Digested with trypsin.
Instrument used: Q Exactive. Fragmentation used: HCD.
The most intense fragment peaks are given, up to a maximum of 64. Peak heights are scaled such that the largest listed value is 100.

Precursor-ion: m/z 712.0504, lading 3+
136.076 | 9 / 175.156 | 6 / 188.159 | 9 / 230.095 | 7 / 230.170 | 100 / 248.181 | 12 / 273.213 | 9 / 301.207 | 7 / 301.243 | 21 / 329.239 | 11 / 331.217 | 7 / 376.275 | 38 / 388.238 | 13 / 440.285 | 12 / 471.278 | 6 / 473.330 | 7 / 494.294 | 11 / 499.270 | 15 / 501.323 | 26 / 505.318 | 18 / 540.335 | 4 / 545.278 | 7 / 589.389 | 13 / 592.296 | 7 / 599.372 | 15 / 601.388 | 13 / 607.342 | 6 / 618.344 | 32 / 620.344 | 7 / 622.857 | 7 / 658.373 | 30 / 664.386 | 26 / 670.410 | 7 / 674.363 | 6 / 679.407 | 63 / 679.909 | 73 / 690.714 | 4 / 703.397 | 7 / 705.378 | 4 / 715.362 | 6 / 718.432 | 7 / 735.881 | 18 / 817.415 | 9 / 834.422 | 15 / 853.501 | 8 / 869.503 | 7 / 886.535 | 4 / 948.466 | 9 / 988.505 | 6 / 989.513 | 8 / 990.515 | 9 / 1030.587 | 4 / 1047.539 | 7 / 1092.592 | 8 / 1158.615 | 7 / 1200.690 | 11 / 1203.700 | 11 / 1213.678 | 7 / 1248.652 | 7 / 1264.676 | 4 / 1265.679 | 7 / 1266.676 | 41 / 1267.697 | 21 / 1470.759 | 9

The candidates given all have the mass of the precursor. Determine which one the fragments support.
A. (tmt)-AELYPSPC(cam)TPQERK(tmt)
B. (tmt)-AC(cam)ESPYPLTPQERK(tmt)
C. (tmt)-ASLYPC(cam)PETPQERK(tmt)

Answer: C
The counts of b and y ions that match are 5 for A, 6 for B and 13 for C.

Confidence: 98%
Matched peaks: {"y1": 376.275, "y3^2": 331.217, "y5": 886.535, "y6^2": 494.294, "y8": 1213.678, "y8^2": 607.342, "y10": 1470.759, "y10^2": 735.881, "y11^2": 817.415, "y11^3": 545.278, "b1": 301.207, "b2": 388.238, "b3": 501.323, "b4": 664.386, "y5-17": 869.503, "a1": 273.213, "a3": 473.330, "imm Y": 136.076, "intact tag": 230.170}